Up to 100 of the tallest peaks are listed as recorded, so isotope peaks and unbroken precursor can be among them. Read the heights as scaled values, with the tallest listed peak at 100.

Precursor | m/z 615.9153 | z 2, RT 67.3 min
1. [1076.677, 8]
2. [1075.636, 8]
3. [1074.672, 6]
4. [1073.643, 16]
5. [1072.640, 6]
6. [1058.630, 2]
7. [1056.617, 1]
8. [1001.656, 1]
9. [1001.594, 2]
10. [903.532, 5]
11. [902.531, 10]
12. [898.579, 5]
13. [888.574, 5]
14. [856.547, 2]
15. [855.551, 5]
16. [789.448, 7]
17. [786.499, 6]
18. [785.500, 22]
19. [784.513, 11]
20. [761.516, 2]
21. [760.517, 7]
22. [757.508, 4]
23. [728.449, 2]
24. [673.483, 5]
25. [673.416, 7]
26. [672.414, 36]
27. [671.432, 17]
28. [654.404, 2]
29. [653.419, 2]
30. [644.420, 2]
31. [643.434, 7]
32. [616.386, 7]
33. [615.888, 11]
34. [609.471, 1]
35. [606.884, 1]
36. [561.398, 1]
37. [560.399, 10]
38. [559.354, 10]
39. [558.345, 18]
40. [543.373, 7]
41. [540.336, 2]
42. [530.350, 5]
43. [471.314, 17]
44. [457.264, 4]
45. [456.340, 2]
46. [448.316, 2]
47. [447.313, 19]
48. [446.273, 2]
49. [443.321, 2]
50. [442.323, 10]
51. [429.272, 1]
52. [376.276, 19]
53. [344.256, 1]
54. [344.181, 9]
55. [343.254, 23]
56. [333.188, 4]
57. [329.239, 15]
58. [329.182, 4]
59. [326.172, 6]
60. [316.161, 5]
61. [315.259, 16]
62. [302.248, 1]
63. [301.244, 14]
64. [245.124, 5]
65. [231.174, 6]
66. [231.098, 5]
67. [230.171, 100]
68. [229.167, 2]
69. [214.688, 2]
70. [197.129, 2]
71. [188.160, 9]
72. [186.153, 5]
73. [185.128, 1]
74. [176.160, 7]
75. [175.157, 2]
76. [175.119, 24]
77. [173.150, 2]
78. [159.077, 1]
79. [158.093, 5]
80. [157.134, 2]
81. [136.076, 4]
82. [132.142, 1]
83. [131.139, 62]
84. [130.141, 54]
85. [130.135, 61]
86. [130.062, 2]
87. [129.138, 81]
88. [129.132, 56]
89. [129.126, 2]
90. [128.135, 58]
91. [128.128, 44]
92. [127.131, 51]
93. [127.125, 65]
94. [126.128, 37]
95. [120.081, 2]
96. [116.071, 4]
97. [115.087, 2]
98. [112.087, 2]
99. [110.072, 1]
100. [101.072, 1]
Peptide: (+229.16)-LQSLLAK(+229.16) [0.99]
Modified residues: a TMT 6/10/11-plex tag on the N-terminus and a TMT 6/10/11-plex tag on K7; Molecular formula: C51[13C]8H105N11[15N]2O14; Theoretical neutral mass: 1229.8113 Da; Matched intensity: 72%; Backbone bonds with an ion: 6 of 6; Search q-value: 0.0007; Protein match: Cytoplasmic dynein 1 light intermediate chain 1 (Dync1li1, Q8R1Q8); Protein positions: 379-385; Organism: Mus musculus; Precursor neutral mass: 1229.816 Da
Peak labels: 376.276 is y1 | 447.313 is y2 | 560.399 is y3 | 673.483 is y4 | 760.517 is y5 | 888.574 is y6 | 343.254 is b1 | 471.314 is b2 | 558.345 is b3 | 671.432 is b4 | 784.513 is b5 | 855.551 is b6 | 543.373 is y3-17 | 540.336 is b3-18 | 653.419 is b4-18 | 654.404 is b4-17 | 315.259 is a1 | 443.321 is a2 | 530.350 is a3 | 643.434 is a4 | 329.182 is internal QSL | 101.072 is immonium Q | 230.171 is cleaved tag | 126.128 is reporter | 127.125 is reporter | 127.131 is reporter | 128.128 is reporter | 128.135 is reporter | 129.126 is reporter | 129.132 is reporter | 129.138 is reporter | 130.135 is reporter | 130.141 is reporter | 131.139 is reporter | 132.142 is reporter iso1 | 231.174 is cleaved tag iso1 | 344.256 is b1 iso1 | 448.316 is y2 iso1 | 561.398 is y3 iso1 | 761.516 is y5 iso1 | 856.547 is b6 iso1
Looks chimeric with: (+229.16)-VLTEIIASR/2 at m/z 615.89, with 175.119 is y1 | 333.188 is y3 | 442.323 is b2 | 446.273 is y4 | 559.354 is y5 | 672.414 is b4 | 785.500 is b5 | 789.448 is y7 | 898.579 is b6 | 902.531 is y8

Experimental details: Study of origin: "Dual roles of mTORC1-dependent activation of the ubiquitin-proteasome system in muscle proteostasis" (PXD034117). The origin of the sample is Mus musculus. Experimental condition: material: skeletal muscle. Protease: trypsin. The experiment used Q Exactive HF as its mass spectrometer.